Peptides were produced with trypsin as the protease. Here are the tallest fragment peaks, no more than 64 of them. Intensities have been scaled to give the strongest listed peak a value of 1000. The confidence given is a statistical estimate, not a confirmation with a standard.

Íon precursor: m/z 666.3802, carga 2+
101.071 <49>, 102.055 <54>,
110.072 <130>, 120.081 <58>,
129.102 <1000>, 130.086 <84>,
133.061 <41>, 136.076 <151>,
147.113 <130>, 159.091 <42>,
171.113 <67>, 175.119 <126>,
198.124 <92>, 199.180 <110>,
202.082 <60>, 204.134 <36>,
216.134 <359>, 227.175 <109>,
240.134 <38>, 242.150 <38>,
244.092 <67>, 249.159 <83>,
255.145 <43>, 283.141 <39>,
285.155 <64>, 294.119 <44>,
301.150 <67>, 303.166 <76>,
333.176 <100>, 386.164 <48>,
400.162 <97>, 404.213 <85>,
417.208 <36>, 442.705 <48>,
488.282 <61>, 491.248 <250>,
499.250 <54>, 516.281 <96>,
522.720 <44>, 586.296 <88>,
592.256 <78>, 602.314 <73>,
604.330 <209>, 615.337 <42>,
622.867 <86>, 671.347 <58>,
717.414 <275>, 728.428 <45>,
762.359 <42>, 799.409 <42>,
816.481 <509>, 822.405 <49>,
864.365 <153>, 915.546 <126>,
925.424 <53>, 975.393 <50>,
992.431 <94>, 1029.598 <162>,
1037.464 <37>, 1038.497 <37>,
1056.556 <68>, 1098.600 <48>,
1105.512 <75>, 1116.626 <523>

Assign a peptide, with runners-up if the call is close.
SKSNVVLLSAGEK (99%)

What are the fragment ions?
imm. E = 102.055, y1-H2O = 129.102, y1-NH3 = 130.086, y1 = 147.113, b2-H2O = 198.124, LL-CO internal = 199.180, SN internal = 202.082, b2 = 216.134, LL internal = 227.175, SNV-H2O internal = 283.141, b3-H2O = 285.155, SNV internal = 301.150, b3 = 303.166, y3 = 333.176, y4 = 404.213, b4 = 417.208, a5 = 488.282, y5 = 491.248, b5-NH3 = 499.250, b5 = 516.281, y6 = 604.330, y12++ = 622.867, y7 = 717.414, b7 = 728.428, y8 = 816.481, y9 = 915.546, y10 = 1029.598, y11 = 1116.626

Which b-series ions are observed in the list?
b2, b3, b4, b5 and b7.